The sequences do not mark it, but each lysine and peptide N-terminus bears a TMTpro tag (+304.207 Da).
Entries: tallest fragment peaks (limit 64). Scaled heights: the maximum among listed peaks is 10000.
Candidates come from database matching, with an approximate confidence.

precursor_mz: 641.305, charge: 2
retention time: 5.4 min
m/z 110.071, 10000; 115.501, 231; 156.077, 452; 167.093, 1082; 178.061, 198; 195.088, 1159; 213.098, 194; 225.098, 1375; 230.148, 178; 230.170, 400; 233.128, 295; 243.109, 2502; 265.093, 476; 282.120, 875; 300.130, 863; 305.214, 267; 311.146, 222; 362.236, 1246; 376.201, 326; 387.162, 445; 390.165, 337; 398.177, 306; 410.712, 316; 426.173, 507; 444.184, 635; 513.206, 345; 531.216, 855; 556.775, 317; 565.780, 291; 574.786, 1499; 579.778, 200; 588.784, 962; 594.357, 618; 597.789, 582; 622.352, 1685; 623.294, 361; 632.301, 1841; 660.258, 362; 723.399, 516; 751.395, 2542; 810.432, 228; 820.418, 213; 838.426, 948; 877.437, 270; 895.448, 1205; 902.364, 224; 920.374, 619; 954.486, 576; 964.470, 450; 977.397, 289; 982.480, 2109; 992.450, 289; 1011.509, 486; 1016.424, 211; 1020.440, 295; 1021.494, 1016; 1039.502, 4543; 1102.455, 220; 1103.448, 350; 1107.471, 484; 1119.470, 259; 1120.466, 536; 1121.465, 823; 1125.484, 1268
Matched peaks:
* 110.07 = immonium H
* 167.09 = GH-CO internal
* 195.09 = GH internal
* 225.10 = y2-H2O
* 243.11 = y2
* 282.12 = y3-H2O
* 300.13 = y3
* 305.21 = cleaved tag
* 362.24 = b1
* 387.16 = y4
* 390.17 = PYE internal
* 426.17 = y5-H2O
* 444.18 = y5
* 513.21 = y6-H2O
* 531.22 = y6
* 579.78 = b9-H2O²⁺
* 588.78 = b9²⁺
* 594.36 = a3
* 622.35 = b3
* 632.30 = p-H2O²⁺
* 660.26 = y7
* 723.40 = a4
* 751.40 = b4
* 810.43 = a5
* 820.42 = b5-H2O
* 838.43 = b5
* 877.44 = b6-H2O
* 895.45 = b6
* 902.36 = y9-H2O
* 920.37 = y9
* 954.49 = a7
* 964.47 = b7-H2O
* 982.48 = b7
* 1011.51 = a8
* 1021.49 = b8-H2O
* 1039.50 = b8
Best candidate: GPYESGSGHS
Estimated confidence: 99%
Runners-up: n/a
Share of listed intensity explained: 79%
Backbone bonds with an ion: 8 of 9
Termini: one end was not made by the enzyme

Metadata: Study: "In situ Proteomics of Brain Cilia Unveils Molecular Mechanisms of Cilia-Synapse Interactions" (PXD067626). The material is from Mus musculus. Sample conditions: extract: streptavidin-enriched biotinylated proteins; fraction: fraction 2. The protease used was trypsin. Fragmentation technique: HCD.